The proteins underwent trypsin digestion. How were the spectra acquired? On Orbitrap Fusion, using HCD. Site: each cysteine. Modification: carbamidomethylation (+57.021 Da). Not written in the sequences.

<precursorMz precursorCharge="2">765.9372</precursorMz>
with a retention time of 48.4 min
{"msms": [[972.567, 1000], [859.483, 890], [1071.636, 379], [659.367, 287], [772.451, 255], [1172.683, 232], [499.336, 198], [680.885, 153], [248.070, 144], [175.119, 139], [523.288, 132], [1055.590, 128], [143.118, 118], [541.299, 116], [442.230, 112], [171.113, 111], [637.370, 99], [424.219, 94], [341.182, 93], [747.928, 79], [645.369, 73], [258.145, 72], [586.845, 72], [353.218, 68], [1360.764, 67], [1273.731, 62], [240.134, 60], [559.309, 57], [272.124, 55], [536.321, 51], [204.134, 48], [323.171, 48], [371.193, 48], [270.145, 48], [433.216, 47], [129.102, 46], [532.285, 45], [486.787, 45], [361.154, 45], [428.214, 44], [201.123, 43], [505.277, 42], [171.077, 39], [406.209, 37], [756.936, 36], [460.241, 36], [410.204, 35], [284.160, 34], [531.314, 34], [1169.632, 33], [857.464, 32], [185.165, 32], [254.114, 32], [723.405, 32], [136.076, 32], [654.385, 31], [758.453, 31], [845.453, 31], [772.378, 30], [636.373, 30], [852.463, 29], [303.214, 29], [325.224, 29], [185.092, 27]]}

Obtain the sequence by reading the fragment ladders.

The precursor, m/z 765.9372 with charge state 2+, has neutral mass 1529.860 Da.

The y series is read from the C-terminus and starts from water plus a proton (19.018):
y1 175.119: +156.101 = R
y2 303.214: +128.095 = K
y4 499.336: +196.122 = a gap consistent with P + V
y5 659.367: +160.031 = C(+57.02)
y6 772.451: +113.084 = L/I
y7 859.483: +87.032 = S
y8 972.567: +113.084 = L/I
y9 1071.636: +99.069 = V
y10 1172.683: +101.047 = T
y11 1273.731: +101.048 = T
y12 1360.764: +87.033 = S
How far from the last y ion to MH+? 170.10 = a gap consistent with A + V, or G + L/I

b ladder from the N-terminus, baseline proton = 1.007:
b2 171.113: +170.106 = a gap consistent with A + V, or G + L/I
b3 258.145: +87.032 = S
b5 460.241: +202.096 = a gap consistent with A + M, or T + T
b6 559.309: +99.068 = V

What the steps support is <gap 170.106>STTVLSLC<gap 196.122>KR; they leave the rest open. Leu and Ile weigh the same, so both are written L.

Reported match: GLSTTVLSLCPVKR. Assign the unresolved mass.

170.106 Da is GL, whose residues add up to 170.106.
196.122 Da is PV, whose residues add up to 196.121.
The peptide's calculated mass is 1529.860 Da.

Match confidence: confident, 99%
Fragment annotation: 175.119 y1, 303.214 y2, 499.336 y4, 659.367 y5, 772.451 y6, 859.483 y7, 972.567 y8, 486.787 y8++, 1071.636 y9, 536.321 y9++, 1172.683 y10, 586.845 y10++, 1273.731 y11, 637.370 y11++, 1360.764 y12, 680.885 y12++, 171.113 b2, 258.145 b3, 460.241 b5, 559.309 b6, 240.134 b3-H2O, 341.182 b4-H2O, 442.230 b5-H2O, 541.299 b6-H2O, 654.385 b7-H2O, 143.118 a2, 531.314 a6, 756.936 p-H2O++, 201.123 LS internal, 325.224 PVK internal
Probable co-eluting peptide: SCLNPLYHVEIGK, 2+, precursor 765.39. Ions: 204.134 y2, 248.070 b2, 361.154 b3, 845.453 y7, 1055.590 y9, 1169.632 y10